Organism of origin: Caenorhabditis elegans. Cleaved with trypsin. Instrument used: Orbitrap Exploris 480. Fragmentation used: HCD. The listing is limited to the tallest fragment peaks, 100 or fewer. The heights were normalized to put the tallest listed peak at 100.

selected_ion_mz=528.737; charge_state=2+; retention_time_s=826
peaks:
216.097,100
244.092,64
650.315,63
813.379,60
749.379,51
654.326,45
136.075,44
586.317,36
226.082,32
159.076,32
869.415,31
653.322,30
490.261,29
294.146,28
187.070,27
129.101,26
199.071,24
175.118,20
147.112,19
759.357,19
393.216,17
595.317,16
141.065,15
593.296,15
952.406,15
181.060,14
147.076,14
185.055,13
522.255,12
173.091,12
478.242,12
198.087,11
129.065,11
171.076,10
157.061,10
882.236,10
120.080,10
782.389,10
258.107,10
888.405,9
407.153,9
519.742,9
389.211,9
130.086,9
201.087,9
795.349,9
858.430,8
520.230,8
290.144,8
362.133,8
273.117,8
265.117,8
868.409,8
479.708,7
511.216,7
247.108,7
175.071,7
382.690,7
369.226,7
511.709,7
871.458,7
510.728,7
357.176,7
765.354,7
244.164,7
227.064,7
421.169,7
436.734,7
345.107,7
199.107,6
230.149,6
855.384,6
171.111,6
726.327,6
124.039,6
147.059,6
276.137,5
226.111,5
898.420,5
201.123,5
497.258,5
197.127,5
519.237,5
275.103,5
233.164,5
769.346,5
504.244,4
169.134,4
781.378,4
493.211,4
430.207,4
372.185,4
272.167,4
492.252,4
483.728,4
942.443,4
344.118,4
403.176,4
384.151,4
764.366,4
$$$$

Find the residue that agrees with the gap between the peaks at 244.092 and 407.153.
The spacing of 163.061 matches tyrosine (Y), whose residue mass is 163.063.

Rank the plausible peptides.
NEYGAEVM(ox)K
Match probability: 99%

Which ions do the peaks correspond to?
129.101: y1-H2O, 130.086: y1-NH3, 136.075: imm Y, 147.112: y1, 216.097: a2, 226.082: b2-H2O, 227.064: b2-NH3, 230.149: y2-CH4SO, 244.092: b2, 258.107: int. GAE, 276.137: y2-H2O, 294.146: y2, 357.176: int. GAEV, 393.216: y3, 407.153: b3, 421.169: int. EYGA, 504.244: y4-H2O, 522.255: y4, 586.317: y6-CH4SO, 593.296: y5, 650.315: y6, 749.379: y7-CH4SO, 813.379: y7